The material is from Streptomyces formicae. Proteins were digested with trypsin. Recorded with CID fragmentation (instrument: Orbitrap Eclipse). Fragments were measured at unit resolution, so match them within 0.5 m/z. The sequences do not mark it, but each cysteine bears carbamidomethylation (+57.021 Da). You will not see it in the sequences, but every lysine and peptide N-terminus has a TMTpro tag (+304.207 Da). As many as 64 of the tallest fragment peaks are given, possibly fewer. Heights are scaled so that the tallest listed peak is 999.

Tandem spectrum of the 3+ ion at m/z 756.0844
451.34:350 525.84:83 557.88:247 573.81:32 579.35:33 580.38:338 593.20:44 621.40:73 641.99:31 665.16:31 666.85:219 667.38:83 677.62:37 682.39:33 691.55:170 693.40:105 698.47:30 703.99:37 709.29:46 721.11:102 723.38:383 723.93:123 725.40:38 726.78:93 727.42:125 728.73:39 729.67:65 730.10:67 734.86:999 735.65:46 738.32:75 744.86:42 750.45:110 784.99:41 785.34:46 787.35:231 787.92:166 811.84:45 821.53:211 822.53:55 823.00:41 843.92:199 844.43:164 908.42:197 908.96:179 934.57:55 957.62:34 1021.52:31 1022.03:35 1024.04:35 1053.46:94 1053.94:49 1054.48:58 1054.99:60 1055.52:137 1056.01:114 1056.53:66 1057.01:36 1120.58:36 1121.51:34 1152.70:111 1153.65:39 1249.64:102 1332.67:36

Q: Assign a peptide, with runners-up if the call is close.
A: YREVM(ox)DAFLAGLEK (very high)

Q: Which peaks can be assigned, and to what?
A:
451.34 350 y1
525.84 83 ?
557.88 247 b6++
573.81 32 ?
579.35 33 ?
580.38 338 y2
593.20 44 ?
621.40 73 ?
641.99 31 ?
665.16 31 ?
666.85 219 b8++
667.38 83 ?
677.62 37 ?
682.39 33 ?
691.55 170 ?
693.40 105 y3
698.47 30 ?
703.99 37 ?
709.29 46 ?
721.11 102 ?
723.38 383 b9++
723.93 123 ?
725.40 38 a3
726.78 93 ?
727.42 125 ?
728.73 39 ?
729.67 65 ?
730.10 67 ?
734.86 999 ?
735.65 46 ?
738.32 75 ?
744.86 42 ?
750.45 110 y4
784.99 41 ?
785.34 46 ?
787.35 231 b11++
787.92 166 ?
811.84 45 ?
821.53 211 y5
822.53 55 y5 iso1
823.00 41 ?
843.92 199 b12++
844.43 164 ?
908.42 197 b13++
908.96 179 ?
934.57 55 y6
957.62 34 ?
1021.52 31 ?
1022.03 35 ?
1024.04 35 ?
1053.46 94 ?
1053.94 49 ?
1054.48 58 ?
1054.99 60 ?
1055.52 137 ?
1056.01 114 ?
1056.53 66 ?
1057.01 36 ?
1120.58 36 ?
1121.51 34 ?
1152.70 111 y8
1153.65 39 y8 iso1
1249.64 102 ?
1332.67 36 b8

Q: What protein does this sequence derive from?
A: Transaldolase (tal, A0A291Q5R4), residues 172 to 185.

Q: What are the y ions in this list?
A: y1, y2, y3, y4, y5, y6 and y8.